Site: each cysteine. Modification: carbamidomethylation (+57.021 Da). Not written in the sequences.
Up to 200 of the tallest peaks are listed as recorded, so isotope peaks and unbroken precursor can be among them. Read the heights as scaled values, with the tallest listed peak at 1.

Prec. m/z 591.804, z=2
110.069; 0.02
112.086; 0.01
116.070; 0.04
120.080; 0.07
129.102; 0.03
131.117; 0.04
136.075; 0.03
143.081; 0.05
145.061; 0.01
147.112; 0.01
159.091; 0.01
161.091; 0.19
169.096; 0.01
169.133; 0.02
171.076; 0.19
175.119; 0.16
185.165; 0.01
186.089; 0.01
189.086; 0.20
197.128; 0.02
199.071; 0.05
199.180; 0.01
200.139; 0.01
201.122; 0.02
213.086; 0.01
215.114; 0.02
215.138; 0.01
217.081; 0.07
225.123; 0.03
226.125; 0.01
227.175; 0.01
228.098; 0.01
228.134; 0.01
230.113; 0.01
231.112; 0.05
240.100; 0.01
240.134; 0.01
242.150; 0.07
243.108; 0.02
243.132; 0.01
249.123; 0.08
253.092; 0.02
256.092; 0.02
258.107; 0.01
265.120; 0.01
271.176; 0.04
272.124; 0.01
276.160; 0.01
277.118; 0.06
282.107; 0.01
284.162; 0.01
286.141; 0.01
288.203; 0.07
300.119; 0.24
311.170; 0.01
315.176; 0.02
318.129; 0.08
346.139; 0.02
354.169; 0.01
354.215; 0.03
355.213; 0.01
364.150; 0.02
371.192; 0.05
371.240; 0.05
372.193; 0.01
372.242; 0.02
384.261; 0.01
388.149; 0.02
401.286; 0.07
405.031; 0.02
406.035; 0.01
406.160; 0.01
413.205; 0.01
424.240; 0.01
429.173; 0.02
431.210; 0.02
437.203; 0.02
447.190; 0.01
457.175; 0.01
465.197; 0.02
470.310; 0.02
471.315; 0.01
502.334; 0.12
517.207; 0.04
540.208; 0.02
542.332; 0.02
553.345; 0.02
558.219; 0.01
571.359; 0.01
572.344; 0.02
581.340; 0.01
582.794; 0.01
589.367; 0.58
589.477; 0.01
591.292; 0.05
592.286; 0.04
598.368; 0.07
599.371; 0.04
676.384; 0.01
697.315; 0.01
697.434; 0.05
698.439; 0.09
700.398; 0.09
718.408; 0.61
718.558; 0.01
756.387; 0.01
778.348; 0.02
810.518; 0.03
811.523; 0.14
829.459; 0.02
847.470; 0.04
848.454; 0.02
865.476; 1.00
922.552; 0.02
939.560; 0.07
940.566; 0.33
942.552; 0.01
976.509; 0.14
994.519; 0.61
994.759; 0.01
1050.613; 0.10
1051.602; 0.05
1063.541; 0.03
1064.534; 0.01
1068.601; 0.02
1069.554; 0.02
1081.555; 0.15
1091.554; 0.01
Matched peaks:
| m/z | ion |
|---|---|
| 175.119 | y1 |
| 288.203 | y2 |
| 401.286 | y3 |
| 502.334 | y4 |
| 589.367 | y5 |
| 718.408 | y6 |
| 865.476 | y7 |
| 994.519 | y8 |
| 1081.555 | y9 |
| 189.086 | b2 |
| 318.129 | b3 |
| 465.197 | b4 |
| 271.176 | y2-NH3 |
| 384.261 | y3-NH3 |
| 571.359 | y5-H2O |
| 572.344 | y5-NH3 |
| 700.398 | y6-H2O |
| 847.470 | y7-H2O |
| 848.454 | y7-NH3 |
| 424.240 | y7-H2O++ |
| 976.509 | y8-H2O |
| 1063.541 | y9-H2O |
| 171.076 | b2-H2O |
| 300.119 | b3-H2O |
| 447.190 | b4-H2O |
| 161.091 | a2 |
| 437.203 | a4 |
| 582.794 | p-H2O++ |
| 197.128 | internal-TL-H2O |
| 199.071 | internal-SE-H2O |
| 199.180 | internal-LL-CO |
| 215.138 | internal-TL |
| 217.081 | internal-SE |
| 227.175 | internal-LL |
| 249.123 | internal-EF-CO |
| 277.118 | internal-EF |
| 346.139 | internal-SEF-H2O |
| 364.150 | internal-SEF |
| 388.149 | internal-EFE-H2O |
| 406.160 | internal-EFE |
| 431.210 | internal-ESTL |
| 112.086 | Imm-R-NH3 |
| 120.080 | Imm-F |
Proposed sequence: TSEFESTLLR
How sure: 99%
Formula: C51H83N13O19 | Calculated mass: 1181.5928 Da | Bond coverage: 9 of 9 | Protein match: Malate dehydrogenase (g.33268, A0A1B6EU66) | Residues: 191-200 | Stretches of unproven order: none

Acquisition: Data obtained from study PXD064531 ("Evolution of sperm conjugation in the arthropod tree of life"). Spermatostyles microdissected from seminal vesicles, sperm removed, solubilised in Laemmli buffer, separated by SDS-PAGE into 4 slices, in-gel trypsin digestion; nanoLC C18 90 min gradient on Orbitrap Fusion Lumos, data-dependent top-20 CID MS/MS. Experimental condition: organism: Cuerna striata; material: spermatostyles (pooled from several males); extract: SDS-PAGE gel slice, in-gel tryptic digest; fraction: gel slice 3. enzyme=trypsin. Note that the instrument was Orbitrap Fusion Lumos.